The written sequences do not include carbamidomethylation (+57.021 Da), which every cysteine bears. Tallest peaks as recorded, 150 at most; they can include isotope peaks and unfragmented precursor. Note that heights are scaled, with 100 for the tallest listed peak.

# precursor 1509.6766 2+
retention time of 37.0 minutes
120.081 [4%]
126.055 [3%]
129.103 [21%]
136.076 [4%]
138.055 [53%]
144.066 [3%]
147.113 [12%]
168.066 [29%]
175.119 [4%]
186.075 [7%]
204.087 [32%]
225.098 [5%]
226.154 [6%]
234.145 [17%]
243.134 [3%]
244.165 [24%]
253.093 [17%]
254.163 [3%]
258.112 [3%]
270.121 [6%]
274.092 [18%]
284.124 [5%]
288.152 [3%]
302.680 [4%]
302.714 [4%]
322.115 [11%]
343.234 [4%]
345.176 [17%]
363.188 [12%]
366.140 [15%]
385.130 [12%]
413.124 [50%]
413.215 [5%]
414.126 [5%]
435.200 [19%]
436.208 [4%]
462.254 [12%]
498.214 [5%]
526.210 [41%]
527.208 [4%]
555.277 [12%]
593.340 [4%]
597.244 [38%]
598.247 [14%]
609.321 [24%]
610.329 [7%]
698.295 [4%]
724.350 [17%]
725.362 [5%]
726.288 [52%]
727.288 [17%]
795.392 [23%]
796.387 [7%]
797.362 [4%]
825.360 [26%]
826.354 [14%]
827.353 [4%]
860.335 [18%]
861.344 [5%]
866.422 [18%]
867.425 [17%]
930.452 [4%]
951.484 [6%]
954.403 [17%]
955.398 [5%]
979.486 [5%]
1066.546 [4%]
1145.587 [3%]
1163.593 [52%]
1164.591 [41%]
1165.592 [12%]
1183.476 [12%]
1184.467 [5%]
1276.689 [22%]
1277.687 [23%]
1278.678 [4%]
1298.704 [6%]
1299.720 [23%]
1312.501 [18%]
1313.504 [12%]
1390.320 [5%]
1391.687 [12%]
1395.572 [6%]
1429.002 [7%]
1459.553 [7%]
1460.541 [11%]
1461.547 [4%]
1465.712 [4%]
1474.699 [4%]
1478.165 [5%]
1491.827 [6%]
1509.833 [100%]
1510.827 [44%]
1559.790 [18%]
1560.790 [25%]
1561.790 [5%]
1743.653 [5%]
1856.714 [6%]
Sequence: (+27.99)-SHCIAEVENDEM(+15.99)PADLPSLAADFVESK [0.75]; alternatively S(+27.99)HCIAEVENDEM(+15.99)PADLPSLAADFVESK [0.15]
These differ only in where the modification sits.
Source protein: Albumin (ALB, P02768); Position in protein: 311-337
Assigned peaks (best match): 120.08 is Imm-F; 129.10 is y1-H2O; 147.11 is y1; 225.10 is a2; 234.15 is y2; 253.09 is b2; 284.12 is internal PAD; 345.18 is y3-H2O; 363.19 is y3; 385.13 is a3; 413.12 is b3; 414.13 is b3 isotope; 462.25 is y4; 498.21 is a4; 526.21 is b4; 527.21 is b4 isotope; 555.28 is internal PSLAAD; 597.24 is b5; 598.25 is b5 isotope; 609.32 is y5; 610.33 is y5 isotope; 698.30 is a6; 724.35 is y6; 726.29 is b6; 727.29 is b6 isotope; 795.39 is y7; 797.36 is a7; 825.36 is b7; 866.42 is y8; 867.43 is y8 isotope; 954.40 is b8; 955.40 is b8 isotope; 1066.55 is y10; 1145.59 is y11-H2O; 1163.59 is y11; 1164.59 is y11 isotope; 1165.59 is y11 2nd isotope; 1183.48 is b10; 1276.69 is y12; 1277.69 is y12 isotope; 1312.50 is b11; 1313.50 is b11 isotope; 1391.69 is y13; 1459.55 is b12; 1559.79 is y15; 1560.79 is y15 isotope; 1561.79 is y15 2nd isotope

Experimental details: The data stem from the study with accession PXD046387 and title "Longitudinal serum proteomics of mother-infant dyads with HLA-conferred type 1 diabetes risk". Sample origin: Homo sapiens. Sample details: material: serum; clinical group: HLA-conferred type 1 diabetes risk. Proteins were digested with trypsin. Instrument: Q Exactive HF (fragmentation by HCD).